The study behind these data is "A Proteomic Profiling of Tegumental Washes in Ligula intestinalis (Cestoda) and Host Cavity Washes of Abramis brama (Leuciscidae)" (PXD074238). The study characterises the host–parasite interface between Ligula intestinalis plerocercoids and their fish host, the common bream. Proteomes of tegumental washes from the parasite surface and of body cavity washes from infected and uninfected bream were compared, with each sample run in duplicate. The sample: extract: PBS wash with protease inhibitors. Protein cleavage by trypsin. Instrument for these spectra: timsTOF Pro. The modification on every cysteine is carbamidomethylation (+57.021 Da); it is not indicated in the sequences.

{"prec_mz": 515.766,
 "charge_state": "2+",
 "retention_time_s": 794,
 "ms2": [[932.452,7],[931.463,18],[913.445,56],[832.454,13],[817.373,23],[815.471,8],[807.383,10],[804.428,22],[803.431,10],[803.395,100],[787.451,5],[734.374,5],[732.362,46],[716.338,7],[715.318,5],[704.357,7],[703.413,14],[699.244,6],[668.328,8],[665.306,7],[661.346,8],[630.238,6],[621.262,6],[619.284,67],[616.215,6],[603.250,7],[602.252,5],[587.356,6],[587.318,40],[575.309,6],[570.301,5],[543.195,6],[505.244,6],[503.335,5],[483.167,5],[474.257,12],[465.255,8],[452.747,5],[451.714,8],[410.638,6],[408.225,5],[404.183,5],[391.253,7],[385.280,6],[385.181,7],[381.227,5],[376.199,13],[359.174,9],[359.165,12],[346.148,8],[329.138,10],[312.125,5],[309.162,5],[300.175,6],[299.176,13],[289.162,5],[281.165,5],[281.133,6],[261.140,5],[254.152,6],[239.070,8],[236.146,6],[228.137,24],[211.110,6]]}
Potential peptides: {"VQAINESNR": 0.99}
Modified residues: none; Intensity explained: 48%; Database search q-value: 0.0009; Neutral mass: 1029.517 Da; Residues the ladder does not order: N8-R9
Peak labels: 289.162 [y2] | 376.199 [y3] | 505.244 [y4] | 619.284 [y5] | 732.362 [y6] | 803.395 [y7] | 931.463 [y8] | 228.137 [b2] | 299.176 [b3] | 359.165 [y3-NH3] | 602.252 [y5-NH3] | 913.445 [y8-H2O] | 211.110 [b2-NH3] | 281.165 [b3-H2O]